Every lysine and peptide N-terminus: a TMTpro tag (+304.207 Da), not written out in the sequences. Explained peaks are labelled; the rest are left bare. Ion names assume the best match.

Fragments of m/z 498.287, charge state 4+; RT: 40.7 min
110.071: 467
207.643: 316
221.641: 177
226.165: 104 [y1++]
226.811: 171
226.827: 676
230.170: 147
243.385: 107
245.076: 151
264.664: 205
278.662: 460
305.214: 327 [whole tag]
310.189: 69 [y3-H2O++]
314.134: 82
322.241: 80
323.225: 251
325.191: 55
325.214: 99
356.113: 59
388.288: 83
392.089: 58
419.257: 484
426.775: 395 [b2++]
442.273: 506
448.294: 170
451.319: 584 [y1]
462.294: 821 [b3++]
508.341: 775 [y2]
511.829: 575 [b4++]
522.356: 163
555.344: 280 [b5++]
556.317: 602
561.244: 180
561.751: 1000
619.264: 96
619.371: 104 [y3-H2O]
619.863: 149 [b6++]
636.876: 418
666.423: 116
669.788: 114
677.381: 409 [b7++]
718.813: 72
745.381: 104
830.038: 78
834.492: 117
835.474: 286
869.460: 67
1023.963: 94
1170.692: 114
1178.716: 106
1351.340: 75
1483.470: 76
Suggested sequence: DKAVSEDEGK [99%]
PTMs: only the fixed ones; Theoretical neutral mass: 1989.1200 Da; Organism: Bdellovibrio bacteriovorus; Observed mass: 1989.119 Da; Residues whose order the peaks leave open: D1-K2

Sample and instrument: The sample was taken from Bdellovibrio bacteriovorus HD100. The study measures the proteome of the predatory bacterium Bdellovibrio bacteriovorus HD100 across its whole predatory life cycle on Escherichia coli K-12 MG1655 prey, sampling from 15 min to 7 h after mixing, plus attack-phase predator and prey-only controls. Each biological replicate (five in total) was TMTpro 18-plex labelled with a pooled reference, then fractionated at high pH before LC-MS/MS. Sample details: strain: HD100 and K-12 MG1655; material: cell pellet; genotype: wild type; medium: Ca/HEPES buffer. Cleaved with trypsin. Recorded on Orbitrap Fusion Lumos.